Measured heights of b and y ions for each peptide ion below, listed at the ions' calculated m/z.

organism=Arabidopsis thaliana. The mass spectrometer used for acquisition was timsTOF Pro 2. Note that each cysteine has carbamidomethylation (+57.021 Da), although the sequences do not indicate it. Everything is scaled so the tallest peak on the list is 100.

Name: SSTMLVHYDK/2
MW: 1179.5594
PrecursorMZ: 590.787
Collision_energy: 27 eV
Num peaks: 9
407.159 92 b4
425.203 87 y3
562.262 97 y4
661.330 100 y5
756.371 36 b7
774.414 89 y6
905.455 49 y7
1006.503 40 y8
1034.461 84 b9

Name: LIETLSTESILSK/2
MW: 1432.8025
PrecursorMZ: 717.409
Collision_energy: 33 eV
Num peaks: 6
227.175 80 b2
777.435 47 y7
864.467 100 y8
977.551 90 y9
1078.599 62 y10
1207.642 88 y11

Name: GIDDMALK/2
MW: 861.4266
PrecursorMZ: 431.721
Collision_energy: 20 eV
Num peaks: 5
331.234 24 y3
462.274 21 y4
577.301 13 y5
603.244 17 b6
692.328 100 y6

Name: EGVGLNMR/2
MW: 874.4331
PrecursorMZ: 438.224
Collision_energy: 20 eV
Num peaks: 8
306.159 55 y2
343.161 41 b4
420.202 36 y3
533.286 46 y4
570.288 49 b6
590.308 100 y5
689.376 36 y6
746.398 33 y7

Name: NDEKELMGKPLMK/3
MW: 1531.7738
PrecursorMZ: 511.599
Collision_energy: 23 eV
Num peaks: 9
488.290 11 y4
616.257 47 b5
616.385 21 y5
652.359 100 y11^2
673.407 27 y6
693.841 46 b12^2
709.873 67 y12^2
729.341 47 b6
860.382 40 b7

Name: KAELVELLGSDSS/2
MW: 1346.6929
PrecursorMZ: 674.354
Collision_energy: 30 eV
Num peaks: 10
442.266 31 b4
541.334 88 b5
565.246 78 y6
670.377 100 b6
783.461 33 b7
896.545 67 b8
906.441 80 y9
953.567 86 b9
1040.599 98 b10
1155.626 22 b11

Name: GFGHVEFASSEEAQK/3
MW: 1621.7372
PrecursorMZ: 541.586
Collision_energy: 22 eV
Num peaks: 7
498.246 19 b5
604.294 75 y5
627.289 81 b6
691.326 100 y6
774.357 42 b7
778.358 64 y7
845.394 61 b8

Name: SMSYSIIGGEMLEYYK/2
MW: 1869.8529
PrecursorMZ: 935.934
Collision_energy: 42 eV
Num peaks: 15
219.080 100 b2
306.112 93 b3
310.176 73 y2
473.239 62 y3
556.207 75 b5
669.291 46 b6
715.366 44 y5
839.397 33 b8
1025.461 23 b10
1032.471 81 y8
1089.492 65 y9
1202.576 48 y10
1398.628 28 b13
1402.692 31 y12
1652.788 34 y14

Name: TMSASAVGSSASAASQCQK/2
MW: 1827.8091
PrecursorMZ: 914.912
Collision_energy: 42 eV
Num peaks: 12
320.127 57 b3
435.202 22 y3
549.234 75 b6
648.302 100 b7
705.324 72 b8
721.330 55 y6
792.356 40 b9
879.388 55 b10
879.399 79 y8
1124.500 66 y11
1181.521 45 y12
1351.627 20 y14

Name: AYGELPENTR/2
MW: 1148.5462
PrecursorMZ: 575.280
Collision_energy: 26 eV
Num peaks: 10
292.129 39 b3
390.210 66 y3
421.172 47 b4
534.256 49 b5
616.305 100 y5
729.389 50 y6
760.351 23 b7
858.432 72 y7
915.453 61 y8
1078.516 11 y9

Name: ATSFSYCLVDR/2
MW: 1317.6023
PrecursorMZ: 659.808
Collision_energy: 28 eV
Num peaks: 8
407.193 100 b4
502.298 46 y4
662.329 38 y5
817.319 48 b7
825.392 54 y6
912.424 39 y7
930.403 36 b8
1146.525 28 y9

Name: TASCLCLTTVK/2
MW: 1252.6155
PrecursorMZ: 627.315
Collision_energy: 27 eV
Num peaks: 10
420.155 33 b4
448.277 60 y4
533.239 68 b5
561.361 80 y5
721.391 53 y6
806.354 100 b7
834.475 99 y7
994.506 69 y8
1081.538 71 y9
1152.575 65 y10

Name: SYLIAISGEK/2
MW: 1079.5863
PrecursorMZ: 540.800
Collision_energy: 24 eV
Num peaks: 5
364.187 71 b3
533.293 25 y5
604.330 100 y6
717.414 56 y7
830.498 49 y8

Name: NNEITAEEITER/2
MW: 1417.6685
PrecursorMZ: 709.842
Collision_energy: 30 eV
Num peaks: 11
358.136 96 b3
471.220 47 b4
518.293 47 y4
572.267 47 b5
643.305 36 b6
647.336 100 y5
772.347 79 b7
776.378 60 y6
847.416 44 y7
948.463 70 y8
1061.547 84 y9